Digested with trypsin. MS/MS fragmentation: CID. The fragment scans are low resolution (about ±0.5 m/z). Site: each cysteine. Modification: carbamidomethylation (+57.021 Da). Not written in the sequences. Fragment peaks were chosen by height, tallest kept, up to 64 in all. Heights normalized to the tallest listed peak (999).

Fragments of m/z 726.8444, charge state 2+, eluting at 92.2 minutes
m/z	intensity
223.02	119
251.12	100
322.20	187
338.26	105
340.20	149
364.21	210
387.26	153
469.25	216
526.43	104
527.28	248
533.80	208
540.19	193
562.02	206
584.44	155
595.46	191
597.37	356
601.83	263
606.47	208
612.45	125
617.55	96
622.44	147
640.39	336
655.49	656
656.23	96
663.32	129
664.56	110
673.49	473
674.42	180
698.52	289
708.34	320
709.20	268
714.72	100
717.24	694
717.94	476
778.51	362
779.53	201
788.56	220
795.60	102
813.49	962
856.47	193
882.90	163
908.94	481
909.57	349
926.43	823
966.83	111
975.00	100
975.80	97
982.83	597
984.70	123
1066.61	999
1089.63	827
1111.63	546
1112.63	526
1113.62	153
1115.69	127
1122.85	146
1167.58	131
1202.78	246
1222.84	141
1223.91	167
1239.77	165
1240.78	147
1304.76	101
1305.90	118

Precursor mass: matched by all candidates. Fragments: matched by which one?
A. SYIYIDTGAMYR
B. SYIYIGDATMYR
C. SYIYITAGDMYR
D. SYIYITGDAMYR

A, sequence SYIYIDTGAMYR.

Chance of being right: 99%
Peak annotations: 251.12: b2, 338.26: y2, 364.21: b3, 469.25: y3, 527.28: b4, 540.19: y4, 597.37: y5, 601.83: y10++, 612.45: a5, 622.44: b5-H2O, 640.39: b5, 698.52: y6, 717.94: parent-H2O++, 813.49: y7, 856.47: b7, 926.43: y8, 1089.63: y9, 1115.69: b10, 1202.78: y10